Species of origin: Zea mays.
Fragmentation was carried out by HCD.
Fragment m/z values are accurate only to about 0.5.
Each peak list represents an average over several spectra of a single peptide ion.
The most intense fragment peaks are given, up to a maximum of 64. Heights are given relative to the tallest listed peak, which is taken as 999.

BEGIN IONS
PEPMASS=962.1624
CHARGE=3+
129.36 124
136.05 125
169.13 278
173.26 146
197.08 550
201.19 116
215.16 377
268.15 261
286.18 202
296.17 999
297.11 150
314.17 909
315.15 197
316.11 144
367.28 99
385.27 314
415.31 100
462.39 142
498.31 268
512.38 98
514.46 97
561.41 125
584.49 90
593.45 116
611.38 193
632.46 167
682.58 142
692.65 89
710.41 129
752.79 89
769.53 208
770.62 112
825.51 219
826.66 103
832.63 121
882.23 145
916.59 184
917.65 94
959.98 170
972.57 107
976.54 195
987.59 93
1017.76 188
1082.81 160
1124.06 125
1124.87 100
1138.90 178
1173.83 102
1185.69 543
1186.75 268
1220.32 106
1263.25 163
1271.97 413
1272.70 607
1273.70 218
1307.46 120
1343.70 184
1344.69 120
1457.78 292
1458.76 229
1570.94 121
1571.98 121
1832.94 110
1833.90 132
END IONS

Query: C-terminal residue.
K, that is, lysine.

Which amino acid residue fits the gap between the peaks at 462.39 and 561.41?
A residue mass of 99.07, that of valine (V), matches the observed gap of 99.02.

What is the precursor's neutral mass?
In daltons, 2883.465, from (m/z − 1.00728) × 3.

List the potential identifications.
- ATVAPVVSDLVDFLNASPTAFHAVDEAK | 0.99

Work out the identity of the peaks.
173.26 = b2; 201.19 = y2-NH3; 385.27 = y7 2+; 462.39 = y4; 561.41 = y5; 584.49 = b12 2+ or y11-H2O 2+; 593.45 = y11 2+; 632.46 = y6; 682.58 = y19 3+; 769.53 = y7; 770.62 = y7 iso1; 916.59 = y8; 917.65 = y8 iso1; 987.59 = y9; 1124.06 = y21 2+; 1173.83 = y22 2+; 1185.69 = y11; 1186.75 = y11 iso1; 1271.97 = y24 2+; 1272.70 = y12; 1273.70 = y12 iso1; 1307.46 = y25 2+; 1343.70 = y13; 1344.69 = y13 iso1; 1457.78 = y14; 1458.76 = y14 iso1; 1570.94 = y15; 1571.98 = y15 iso1; 1832.94 = y17; 1833.90 = y17 iso1

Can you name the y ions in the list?
y4, y5, y6, y7, y8, y9, y11, y12, y13, y14, y15, y17, y19, y21, y22, y24 and y25.

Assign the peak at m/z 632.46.
At m/z 632.46: y6, corresponding to the last 6 residues (AVDEAK), charge 1+.

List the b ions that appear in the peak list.
b2.